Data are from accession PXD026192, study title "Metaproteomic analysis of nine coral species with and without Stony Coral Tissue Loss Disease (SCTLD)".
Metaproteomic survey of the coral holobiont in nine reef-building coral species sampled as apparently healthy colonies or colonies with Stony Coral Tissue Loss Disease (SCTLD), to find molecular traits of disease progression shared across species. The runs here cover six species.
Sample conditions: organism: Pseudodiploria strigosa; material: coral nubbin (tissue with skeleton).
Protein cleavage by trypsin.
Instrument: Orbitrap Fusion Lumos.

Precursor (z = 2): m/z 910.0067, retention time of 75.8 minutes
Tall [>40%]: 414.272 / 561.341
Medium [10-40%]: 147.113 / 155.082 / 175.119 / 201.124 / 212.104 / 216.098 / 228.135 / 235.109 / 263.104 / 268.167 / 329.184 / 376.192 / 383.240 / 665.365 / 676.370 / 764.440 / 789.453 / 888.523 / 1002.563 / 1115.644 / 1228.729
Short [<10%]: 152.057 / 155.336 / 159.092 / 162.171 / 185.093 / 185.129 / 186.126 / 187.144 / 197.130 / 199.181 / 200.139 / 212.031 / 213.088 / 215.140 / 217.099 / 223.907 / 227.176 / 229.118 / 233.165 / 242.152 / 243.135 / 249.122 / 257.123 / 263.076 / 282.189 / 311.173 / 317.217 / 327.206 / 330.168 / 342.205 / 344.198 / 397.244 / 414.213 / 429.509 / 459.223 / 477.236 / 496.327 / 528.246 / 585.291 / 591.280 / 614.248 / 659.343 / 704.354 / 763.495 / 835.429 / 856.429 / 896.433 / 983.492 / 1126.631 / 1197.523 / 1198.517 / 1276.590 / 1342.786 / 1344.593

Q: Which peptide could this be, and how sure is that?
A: FDLTNLLNVLDFPGLK (high, 99%)

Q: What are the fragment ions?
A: 414.272: y4, 561.341: y5, 1002.563: y9, 1115.644: y10, 263.104: b2, 789.453: y7, 676.370: y6, 888.523: y8, 329.184: int. LTN, 228.135: int. NL, 235.109: a2, 201.124: int. DL-CO, 268.167: int. PGL, 147.113: y1, 216.098: int. TN, 376.192: b3, 155.082: int. PG, 1228.729: y11, 1342.786: y12, 659.343: y6-NH3, 459.223: b4-H2O, 187.144: int. LT-CO, 317.217: y3, 215.140: int. LT, 197.130: int. LT-H2O, 199.181: int. LL-CO, 1126.631: b10-NH3, 200.139: int. NL-CO, 330.168: int. DLT, 327.206: int. LNV, 227.176: int. LL, 477.236: b4, 311.173: int. LTN-H2O, 397.244: y4-NH3, 591.280: b5, 229.118: int. DL

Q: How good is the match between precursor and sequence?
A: The mass error is +3.4 ppm, as the calculated m/z is 910.0036.

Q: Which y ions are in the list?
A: y1, y3, y4, y5, y6, y7, y8, y9, y10, y11 and y12.

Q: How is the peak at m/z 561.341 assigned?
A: At m/z 561.341 the ion is y5, which denotes the last 5 residues (FPGLK), charge 1+.